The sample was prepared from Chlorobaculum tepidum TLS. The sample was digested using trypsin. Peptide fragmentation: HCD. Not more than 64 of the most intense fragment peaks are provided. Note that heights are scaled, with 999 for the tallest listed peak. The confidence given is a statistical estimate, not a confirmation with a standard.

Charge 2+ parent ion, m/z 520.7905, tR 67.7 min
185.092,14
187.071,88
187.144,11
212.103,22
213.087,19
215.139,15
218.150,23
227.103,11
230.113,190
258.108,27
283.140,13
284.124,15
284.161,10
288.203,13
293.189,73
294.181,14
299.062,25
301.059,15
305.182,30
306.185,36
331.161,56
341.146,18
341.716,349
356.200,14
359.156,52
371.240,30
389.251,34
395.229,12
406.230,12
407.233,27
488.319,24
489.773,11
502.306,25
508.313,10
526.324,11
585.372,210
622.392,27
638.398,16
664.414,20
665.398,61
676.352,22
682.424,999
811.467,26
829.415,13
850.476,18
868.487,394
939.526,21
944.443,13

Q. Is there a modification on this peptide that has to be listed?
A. No, none to report.

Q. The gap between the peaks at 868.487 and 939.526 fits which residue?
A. Subtraction gives 71.039, which matches the residue mass of alanine (A) (71.037).

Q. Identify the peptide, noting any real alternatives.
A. TAGEPPVTIR, probability 0.99

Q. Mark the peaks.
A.
y6 682.424
y8 868.487
y6(2+) 341.716
y5 585.372
b3 230.113
int GE 187.071
y5(2+) 293.189
y6-17 665.398
a4 331.161
b4 359.156
y3 389.251
y3-18 371.240
int AGE 258.108
y7 811.467
y4 488.319
b3-18 212.103
y9 939.526
y6-18 664.414
y8-18 850.476
b4-18 341.146
int GEP 284.124
int TI 215.139
int PPV 294.181
y2 288.203
int PPVT 395.229
int TI-28 187.144
int EP 227.103
int PPVTI 508.313

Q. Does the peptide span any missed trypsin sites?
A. No.

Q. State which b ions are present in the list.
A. b3 and b4.

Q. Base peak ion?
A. The ion observed at m/z 682.424 is y6. It represents the last 6 residues (PPVTIR), charge 1+.